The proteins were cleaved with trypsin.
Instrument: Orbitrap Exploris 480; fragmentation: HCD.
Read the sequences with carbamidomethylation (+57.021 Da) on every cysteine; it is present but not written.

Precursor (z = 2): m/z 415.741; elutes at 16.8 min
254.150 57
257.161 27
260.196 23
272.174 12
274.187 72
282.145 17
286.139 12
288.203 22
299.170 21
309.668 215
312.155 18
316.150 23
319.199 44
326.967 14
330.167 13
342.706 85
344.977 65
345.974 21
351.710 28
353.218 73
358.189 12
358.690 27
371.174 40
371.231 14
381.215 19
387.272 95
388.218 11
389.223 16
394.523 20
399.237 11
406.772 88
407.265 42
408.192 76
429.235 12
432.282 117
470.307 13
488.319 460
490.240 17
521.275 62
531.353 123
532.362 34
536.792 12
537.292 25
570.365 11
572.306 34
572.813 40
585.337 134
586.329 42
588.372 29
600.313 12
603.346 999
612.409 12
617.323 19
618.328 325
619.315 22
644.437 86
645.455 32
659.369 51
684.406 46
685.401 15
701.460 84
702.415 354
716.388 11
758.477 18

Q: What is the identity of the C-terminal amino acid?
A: That is arginine (R).

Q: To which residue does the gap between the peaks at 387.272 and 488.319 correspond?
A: Subtraction gives 101.047, which matches the residue mass of threonine (T) (101.048).

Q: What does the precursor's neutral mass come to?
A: 829.467 Da, which is the difference m/z − 1.00728 multiplied by 2.

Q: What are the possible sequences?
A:
  GAVDTLVR | almost certain

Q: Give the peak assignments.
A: {"257.16": "y2-NH3", "274.19": "y2", "286.14": "int(AVD)", "312.16": "int(DTL-H2O)", "316.15": "int(VDT)", "330.17": "int(DTL)", "342.71": "y6-H2O^2+", "351.71": "y6^2+", "387.27": "y3", "429.24": "int(VDTL)", "470.31": "y4-H2O", "488.32": "y4", "585.34": "y5-H2O", "603.35": "y5", "684.41": "y6-H2O", "702.42": "y6"}
Apparently also in the isolation window: ANIVLATK [z=2] - b3 299.17, y3 319.20, y4 432.28, y5 531.35, y6 644.44, y7 758.48